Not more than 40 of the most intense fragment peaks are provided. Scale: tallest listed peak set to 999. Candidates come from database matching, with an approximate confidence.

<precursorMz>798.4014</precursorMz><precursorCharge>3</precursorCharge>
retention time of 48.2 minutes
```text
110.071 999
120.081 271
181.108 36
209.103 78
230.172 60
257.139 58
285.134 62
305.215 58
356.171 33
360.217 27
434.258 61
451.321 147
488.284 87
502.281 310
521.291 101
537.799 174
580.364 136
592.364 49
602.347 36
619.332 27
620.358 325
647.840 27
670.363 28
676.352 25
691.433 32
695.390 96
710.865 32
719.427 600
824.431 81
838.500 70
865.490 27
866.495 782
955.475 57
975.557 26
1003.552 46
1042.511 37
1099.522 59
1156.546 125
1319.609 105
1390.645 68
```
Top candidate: [TMTpro]-ESVVFHAYGGSMEDEK[TMTpro], probability 99%
Molecular formula: C93[13C]14H163N21[15N]4O34S
Theoretical neutral mass: 2392.1866 Da
Matched intensity: 96%
Backbone bonds with an ion: 15 of 15
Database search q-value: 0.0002
Observed mass: 2392.182 Da
Order taken from the database: none
What each peak is:
  110.071 imm(H)
  120.081 imm(F)
  181.108 int HA-CO
  209.103 int HA
  257.139 int FH-CO
  285.134 int FH
  305.215 cleaved tag
  356.171 int FHA
  434.258 b1
  451.321 y1
  502.281 b6++
  521.291 b2
  537.799 b7++
  580.364 y2
  592.364 a3
  602.347 b3-H2O
  619.332 b8++
  620.358 b3
  647.840 b9++
  676.352 b10++
  691.433 a4
  695.390 y3
  710.865 b11-H2O++
  719.427 b4
  824.431 y4
  838.500 a5
  866.495 b5
  955.475 y5
  975.557 a6
  1003.552 b6
  1042.511 y6
  1099.522 y7
  1156.546 y8
  1319.609 y9
  1390.645 y10

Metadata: The specimen is from Homo sapiens. Conditions of this sample: material: cells. Digestion was done with trypsin. Fragmentation was done with HCD.